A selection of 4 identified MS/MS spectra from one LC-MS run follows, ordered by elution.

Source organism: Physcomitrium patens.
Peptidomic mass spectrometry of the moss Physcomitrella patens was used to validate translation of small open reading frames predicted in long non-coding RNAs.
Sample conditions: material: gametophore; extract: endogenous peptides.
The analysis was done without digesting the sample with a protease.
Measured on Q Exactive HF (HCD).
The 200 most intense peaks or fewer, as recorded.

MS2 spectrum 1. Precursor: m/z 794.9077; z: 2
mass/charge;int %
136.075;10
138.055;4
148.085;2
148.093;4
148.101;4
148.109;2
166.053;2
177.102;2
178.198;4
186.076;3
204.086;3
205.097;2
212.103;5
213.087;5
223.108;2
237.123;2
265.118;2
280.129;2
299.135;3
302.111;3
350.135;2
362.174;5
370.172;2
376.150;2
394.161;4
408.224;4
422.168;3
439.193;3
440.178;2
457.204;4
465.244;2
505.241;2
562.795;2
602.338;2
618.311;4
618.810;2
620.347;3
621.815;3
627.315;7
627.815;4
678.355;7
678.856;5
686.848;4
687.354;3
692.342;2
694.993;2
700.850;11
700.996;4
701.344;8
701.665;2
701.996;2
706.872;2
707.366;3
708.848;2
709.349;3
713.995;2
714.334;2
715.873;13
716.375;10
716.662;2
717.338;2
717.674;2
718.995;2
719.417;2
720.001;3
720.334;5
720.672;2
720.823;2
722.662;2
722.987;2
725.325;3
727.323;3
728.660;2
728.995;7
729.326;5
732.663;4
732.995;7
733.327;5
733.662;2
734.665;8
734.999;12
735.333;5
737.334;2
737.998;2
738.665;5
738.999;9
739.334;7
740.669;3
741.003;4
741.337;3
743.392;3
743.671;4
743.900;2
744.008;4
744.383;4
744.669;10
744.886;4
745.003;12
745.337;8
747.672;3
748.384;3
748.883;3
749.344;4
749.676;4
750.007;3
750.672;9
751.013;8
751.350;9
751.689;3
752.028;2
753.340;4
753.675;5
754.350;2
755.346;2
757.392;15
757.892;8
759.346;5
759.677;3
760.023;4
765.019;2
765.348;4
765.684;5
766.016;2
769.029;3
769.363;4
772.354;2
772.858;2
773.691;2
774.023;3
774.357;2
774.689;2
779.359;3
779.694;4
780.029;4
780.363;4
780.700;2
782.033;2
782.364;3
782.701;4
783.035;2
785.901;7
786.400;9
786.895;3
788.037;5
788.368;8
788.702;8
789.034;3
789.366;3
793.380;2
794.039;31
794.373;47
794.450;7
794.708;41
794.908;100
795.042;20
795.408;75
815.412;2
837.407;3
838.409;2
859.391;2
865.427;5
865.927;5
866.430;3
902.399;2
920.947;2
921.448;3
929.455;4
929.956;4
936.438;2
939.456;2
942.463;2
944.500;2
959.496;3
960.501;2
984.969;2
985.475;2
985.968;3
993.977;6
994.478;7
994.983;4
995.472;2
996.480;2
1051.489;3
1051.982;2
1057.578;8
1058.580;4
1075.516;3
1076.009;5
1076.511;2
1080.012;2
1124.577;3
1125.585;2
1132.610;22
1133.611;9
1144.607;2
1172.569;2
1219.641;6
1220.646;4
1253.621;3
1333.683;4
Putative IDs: {"TGPNSPSARAGKEFLG": 0.99}
Peak annotations: 299.14 is PNS internal | 370.17 is b4 | 439.19 is b5-H2O | 440.18 is b5-NH3 | 457.20 is b5 | 562.80 is b12++ | 618.31 is b13-H2O++ | 618.81 is b13-H2O++ iso1 | 627.32 is b13++ | 627.82 is b13++ iso1 | 692.34 is b14-NH3++ | 700.85 is b14++ | 706.87 is y14-H2O++ | 707.37 is y14-NH3++ | 715.87 is y14++ | 716.38 is y14++ iso1 | 744.38 is y15++ | 744.89 is y15++ iso1 | 748.38 is b15-H2O++ | 748.88 is b15-NH3++ | 757.39 is b15++ | 757.89 is b15++ iso1 | 785.90 is precursor-H2O++ | 786.40 is precursor-NH3++ | 786.90 is precursor-NH3++ iso1 | 794.91 is precursor++ | 795.41 is precursor++ iso1 | 921.45 is b10-H2O | 939.46 is b10 | 1124.58 is b12 | 1125.59 is b12 iso1 | 1132.61 is y11 | 1133.61 is y11 iso1 | 1219.64 is y12 | 1220.65 is y12 iso1 | 1253.62 is b13 | 1333.68 is y13

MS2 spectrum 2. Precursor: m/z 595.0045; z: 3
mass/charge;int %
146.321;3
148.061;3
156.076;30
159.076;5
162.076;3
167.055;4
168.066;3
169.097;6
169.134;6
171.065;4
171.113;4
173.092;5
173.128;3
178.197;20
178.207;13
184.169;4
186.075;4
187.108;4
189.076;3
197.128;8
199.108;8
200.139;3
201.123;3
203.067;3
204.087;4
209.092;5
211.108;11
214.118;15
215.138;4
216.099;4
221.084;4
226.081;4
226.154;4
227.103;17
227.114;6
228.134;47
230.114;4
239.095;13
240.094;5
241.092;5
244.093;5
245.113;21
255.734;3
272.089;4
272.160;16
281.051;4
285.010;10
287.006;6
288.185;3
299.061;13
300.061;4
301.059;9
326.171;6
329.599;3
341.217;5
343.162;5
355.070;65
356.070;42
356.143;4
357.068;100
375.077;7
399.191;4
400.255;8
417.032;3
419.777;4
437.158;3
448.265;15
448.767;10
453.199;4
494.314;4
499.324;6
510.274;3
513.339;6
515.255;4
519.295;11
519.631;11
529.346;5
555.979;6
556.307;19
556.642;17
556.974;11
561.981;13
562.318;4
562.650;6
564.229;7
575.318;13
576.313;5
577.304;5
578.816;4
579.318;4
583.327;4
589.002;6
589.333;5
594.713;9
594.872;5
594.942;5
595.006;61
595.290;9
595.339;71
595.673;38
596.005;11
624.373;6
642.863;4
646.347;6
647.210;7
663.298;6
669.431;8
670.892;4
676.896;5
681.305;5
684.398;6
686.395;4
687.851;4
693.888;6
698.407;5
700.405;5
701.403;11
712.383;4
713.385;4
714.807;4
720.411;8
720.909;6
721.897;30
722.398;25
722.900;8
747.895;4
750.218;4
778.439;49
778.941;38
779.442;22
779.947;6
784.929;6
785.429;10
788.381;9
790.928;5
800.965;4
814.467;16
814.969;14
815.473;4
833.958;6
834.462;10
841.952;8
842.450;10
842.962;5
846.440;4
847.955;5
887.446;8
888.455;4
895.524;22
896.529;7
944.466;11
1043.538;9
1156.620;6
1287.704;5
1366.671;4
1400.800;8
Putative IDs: {"VQIGTKIVGVGRNYAAH": 0.99}
Peak annotations: 156.08 is y1 | 200.14 is a2 | 211.11 is b2-NH3 | 214.12 is GVG internal | 227.11 is y2 | 228.13 is b2 | 272.16 is IGT internal | 341.22 is b3 | 400.26 is IGTK internal | 519.30 is y15+++ | 519.63 is y15+++ iso1 | 561.98 is y16+++ | 562.32 is y16+++ iso1 | 562.65 is y16+++ iso2 | 578.82 is y11++ | 579.32 is y11++ iso1 | 589.00 is precursor-H2O+++ | 589.33 is precursor-H2O+++ iso1 | 595.01 is precursor+++ | 595.34 is precursor+++ iso1 | 595.67 is precursor+++ iso2 | 596.01 is precursor+++ iso3 | 642.86 is y12++ | 713.39 is y14-NH3++ | 721.90 is y14++ | 722.40 is y14++ iso1 | 722.90 is y14++ iso2 | 778.44 is y15++ | 778.94 is y15++ iso1 | 779.44 is y15++ iso2 | 779.95 is y15++ iso3 | 788.38 is y7 | 814.47 is b16++ | 814.97 is b16++ iso1 | 815.47 is b16++ iso2 | 833.96 is y16-NH3++ | 834.46 is y16-NH3++ iso1 | 887.45 is y8 | 888.46 is y8 iso1 | 944.47 is y9 | 1043.54 is y10 | 1156.62 is y11

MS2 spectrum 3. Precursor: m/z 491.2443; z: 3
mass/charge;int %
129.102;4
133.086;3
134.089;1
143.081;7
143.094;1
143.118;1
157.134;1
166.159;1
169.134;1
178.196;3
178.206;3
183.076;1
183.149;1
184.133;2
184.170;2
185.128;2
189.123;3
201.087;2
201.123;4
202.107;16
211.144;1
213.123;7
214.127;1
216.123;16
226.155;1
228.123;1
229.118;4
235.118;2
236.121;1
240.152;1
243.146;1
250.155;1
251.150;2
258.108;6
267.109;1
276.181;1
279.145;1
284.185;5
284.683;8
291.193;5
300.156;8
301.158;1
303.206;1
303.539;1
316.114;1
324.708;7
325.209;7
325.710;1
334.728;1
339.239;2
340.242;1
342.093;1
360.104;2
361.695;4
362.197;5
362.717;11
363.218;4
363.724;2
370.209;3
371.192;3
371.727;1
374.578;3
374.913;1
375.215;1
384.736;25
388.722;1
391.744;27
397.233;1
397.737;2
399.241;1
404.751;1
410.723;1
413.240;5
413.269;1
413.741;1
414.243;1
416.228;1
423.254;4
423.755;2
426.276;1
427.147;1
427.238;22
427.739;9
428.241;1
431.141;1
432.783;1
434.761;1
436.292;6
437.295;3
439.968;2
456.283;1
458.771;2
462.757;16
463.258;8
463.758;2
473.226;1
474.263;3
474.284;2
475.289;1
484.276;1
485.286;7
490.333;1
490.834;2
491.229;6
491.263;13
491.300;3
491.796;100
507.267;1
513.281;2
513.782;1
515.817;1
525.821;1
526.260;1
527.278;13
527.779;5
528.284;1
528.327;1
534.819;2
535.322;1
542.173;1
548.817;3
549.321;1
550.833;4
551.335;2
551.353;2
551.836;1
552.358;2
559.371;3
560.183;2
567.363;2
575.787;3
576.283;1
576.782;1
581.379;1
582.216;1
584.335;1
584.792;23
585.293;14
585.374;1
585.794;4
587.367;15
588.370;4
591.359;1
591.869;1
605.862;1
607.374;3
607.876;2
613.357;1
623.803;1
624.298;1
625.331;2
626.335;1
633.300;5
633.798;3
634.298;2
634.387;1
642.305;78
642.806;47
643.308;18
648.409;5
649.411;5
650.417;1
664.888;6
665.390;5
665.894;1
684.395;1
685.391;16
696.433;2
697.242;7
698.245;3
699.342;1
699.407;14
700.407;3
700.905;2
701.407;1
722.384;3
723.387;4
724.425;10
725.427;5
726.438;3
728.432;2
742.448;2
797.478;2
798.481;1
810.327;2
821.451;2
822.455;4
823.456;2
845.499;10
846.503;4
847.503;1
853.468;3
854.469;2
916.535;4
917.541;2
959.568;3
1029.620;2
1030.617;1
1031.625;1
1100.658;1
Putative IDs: {"RAFVIHEAEDDLG": 0.99}
Peak annotations: 189.12 is y2 | 316.11 is AED internal | 342.09 is EDD-H2O internal | 360.10 is EDD internal | 362.72 is b6++ | 363.22 is b6++ iso1 | 363.72 is b6++ iso2 | 375.22 is b3 | 427.24 is b7++ | 427.74 is b7++ iso1 | 428.24 is b7++ iso2 | 431.14 is AEDD internal | 462.76 is b8++ | 463.26 is b8++ iso1 | 463.76 is b8++ iso2 | 474.28 is b4 | 475.29 is b4 iso1 | 527.28 is b9++ | 527.78 is b9++ iso1 | 528.28 is b9++ iso2 | 559.37 is a5 | 575.79 is b10-H2O++ | 576.28 is b10-H2O++ iso1 | 576.78 is b10-H2O++ iso2 | 584.79 is b10++ | 585.29 is b10++ iso1 | 585.79 is b10++ iso2 | 587.37 is b5 | 588.37 is b5 iso1 | 633.30 is b11-H2O++ | 633.80 is b11-H2O++ iso1 | 634.30 is b11-H2O++ iso2 | 642.31 is b11++ | 642.81 is b11++ iso1 | 643.31 is b11++ iso2 | 696.43 is a6 | 724.43 is b6 | 725.43 is b6 iso1 | 853.47 is b7 | 854.47 is b7 iso1
Likely co-fragmented peptide: PVKGAGPDVPPLKPP (3+), giving 213.12 is y2 | 551.35 is y5 | 648.41 is y6 | 722.38 is b8 | 821.45 is b9

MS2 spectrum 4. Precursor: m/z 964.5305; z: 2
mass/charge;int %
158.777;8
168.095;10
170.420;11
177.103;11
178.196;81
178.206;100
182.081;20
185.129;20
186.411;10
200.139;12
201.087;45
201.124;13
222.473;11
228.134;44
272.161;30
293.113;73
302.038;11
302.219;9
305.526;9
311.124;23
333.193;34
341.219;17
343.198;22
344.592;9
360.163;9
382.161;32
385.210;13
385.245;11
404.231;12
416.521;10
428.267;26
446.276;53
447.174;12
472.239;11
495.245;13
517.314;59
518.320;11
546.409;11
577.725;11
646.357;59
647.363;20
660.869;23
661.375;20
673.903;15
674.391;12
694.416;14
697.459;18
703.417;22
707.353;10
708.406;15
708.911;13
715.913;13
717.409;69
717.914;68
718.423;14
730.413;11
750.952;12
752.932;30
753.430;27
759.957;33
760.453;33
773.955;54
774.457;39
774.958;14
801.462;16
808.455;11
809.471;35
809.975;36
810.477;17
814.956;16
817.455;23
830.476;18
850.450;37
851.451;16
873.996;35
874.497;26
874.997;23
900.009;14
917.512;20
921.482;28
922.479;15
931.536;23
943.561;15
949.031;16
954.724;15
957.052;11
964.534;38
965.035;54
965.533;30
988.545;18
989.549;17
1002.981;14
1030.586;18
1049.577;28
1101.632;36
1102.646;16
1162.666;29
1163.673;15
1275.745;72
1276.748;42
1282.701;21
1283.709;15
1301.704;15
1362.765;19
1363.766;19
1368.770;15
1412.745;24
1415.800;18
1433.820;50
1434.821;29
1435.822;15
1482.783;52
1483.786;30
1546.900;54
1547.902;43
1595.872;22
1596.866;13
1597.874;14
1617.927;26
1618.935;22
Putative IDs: {"GFKIAEGFAKIISAIAEY": 0.99}
Peak annotations: 177.10 is a2 | 182.08 is y1 | 185.13 is IA internal | 200.14 is AK internal | 201.09 is AE internal | 201.12 is IS internal | 272.16 is ISA internal | 293.11 is y2-H2O | 311.12 is y2 | 333.19 is b3 | 343.20 is SAIA internal | 382.16 is y3 | 385.21 is AIAE internal | 385.25 is IISA internal | 404.23 is GFAK internal | 428.27 is b4-H2O | 446.28 is b4 | 495.25 is y4 | 517.31 is b5 | 518.32 is b5 iso1 | 646.36 is b6 | 647.36 is b6 iso1 | 708.41 is b14-H2O++ | 708.91 is b14-H2O++ iso1 | 717.41 is b14++ | 717.91 is b14++ iso1 | 773.96 is b15++ | 774.46 is b15++ iso1 | 774.96 is b15++ iso2 | 809.47 is b16++ | 809.98 is b16++ iso1 | 810.48 is b16++ iso2 | 850.45 is b8 | 851.45 is b8 iso1 | 874.00 is b17++ | 874.50 is b17++ iso1 | 875.00 is b17++ iso2 | 921.48 is b9 | 922.48 is b9 iso1 | 964.53 is precursor++ | 965.04 is precursor++ iso1 | 965.53 is precursor++ iso2 | 1049.58 is b10 | 1162.67 is b11 | 1163.67 is b11 iso1 | 1275.75 is b12 | 1276.75 is b12 iso1 | 1282.70 is y12 | 1283.71 is y12 iso1 | 1362.77 is b13 | 1363.77 is b13 iso1 | 1415.80 is b14-H2O | 1433.82 is b14 | 1434.82 is b14 iso1 | 1435.82 is b14 iso2 | 1482.78 is y14 | 1483.79 is y14 iso1 | 1546.90 is b15 | 1547.90 is b15 iso1 | 1595.87 is y15 | 1596.87 is y15 iso1 | 1597.87 is y15 iso2 | 1617.93 is b16 | 1618.94 is b16 iso1